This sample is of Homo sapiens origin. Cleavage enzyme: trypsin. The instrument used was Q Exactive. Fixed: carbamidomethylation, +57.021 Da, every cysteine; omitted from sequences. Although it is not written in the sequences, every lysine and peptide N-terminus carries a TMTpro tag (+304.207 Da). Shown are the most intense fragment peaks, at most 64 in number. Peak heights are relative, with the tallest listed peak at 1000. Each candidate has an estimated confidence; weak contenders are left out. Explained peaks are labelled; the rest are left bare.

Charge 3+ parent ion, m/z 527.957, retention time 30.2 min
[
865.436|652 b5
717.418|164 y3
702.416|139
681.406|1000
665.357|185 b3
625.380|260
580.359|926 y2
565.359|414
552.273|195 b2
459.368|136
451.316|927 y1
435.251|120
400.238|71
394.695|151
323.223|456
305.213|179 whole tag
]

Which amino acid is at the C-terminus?
Lysine (K).

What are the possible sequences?
SCIEAHEK (0.99)